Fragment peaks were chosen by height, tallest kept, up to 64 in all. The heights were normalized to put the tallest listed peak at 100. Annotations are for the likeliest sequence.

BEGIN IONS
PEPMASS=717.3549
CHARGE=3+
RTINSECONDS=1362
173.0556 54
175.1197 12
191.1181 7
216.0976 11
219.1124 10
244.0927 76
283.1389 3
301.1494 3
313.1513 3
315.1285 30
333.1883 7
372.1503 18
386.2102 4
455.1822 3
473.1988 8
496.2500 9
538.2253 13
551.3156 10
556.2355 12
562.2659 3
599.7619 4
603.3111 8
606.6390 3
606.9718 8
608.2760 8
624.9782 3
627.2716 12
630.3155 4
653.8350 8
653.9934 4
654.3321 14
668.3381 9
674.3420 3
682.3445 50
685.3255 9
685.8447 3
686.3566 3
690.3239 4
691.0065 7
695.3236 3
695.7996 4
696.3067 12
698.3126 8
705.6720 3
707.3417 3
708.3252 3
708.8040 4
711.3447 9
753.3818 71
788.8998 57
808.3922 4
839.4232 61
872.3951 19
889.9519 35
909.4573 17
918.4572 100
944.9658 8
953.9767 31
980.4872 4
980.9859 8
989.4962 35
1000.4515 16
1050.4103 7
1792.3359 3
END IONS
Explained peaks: 918.4572 [y19++]; 244.0927 [b2]; 753.3818 [y15++]; 839.4232 [y17++]; 788.8998 [y16++]; 173.0556 [b1]; 682.3445 [y13++]; 889.9519 [y18++]; 989.4962 [y21++]; 953.9767 [y20++]; 315.1285 [b3]; 372.1503 [b4]; 909.4573 [y19-H2O++]; 175.1197 [y1]; 627.2716 [b7-H2O]; 556.2355 [b6-H2O]; 216.0976 [a2]; 711.3447 [p-H2O+++]; 698.3126 [b8-H2O]; 653.8350 [y12++]; 473.1988 [b5]; 603.3111 [y11++]; 980.9859 [y21-NH3++]; 944.9658 [y20-H2O++]; 980.4872 [y21-H2O++]; 301.1494 [internal AAGT]
Proposed sequence: (carb)-EAAGTTAAAGTGGATEQPPRHR - 90%
PTMs: carbamylation on the N-terminus
Molecular formula: C86H140N32O33
Share of listed intensity explained: 76%
Source protein: U4/U6.U5 tri-snRNP-associated protein 1 (SART1, O43290)
Protein positions: 12-33
Protein's organism: Homo sapiens
Precursor neutral mass: 2149.043 Da
Stretches of unproven order: G12-H21

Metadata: Source species: Homo sapiens. Experimental condition: strain: U2OS; treatment: hydroxyurea; time: 2 h; extract: His10-SUMO-2 conjugate purification (denaturing). Proteins were subjected to digestion with trypsin. The fragmentation method was HCD.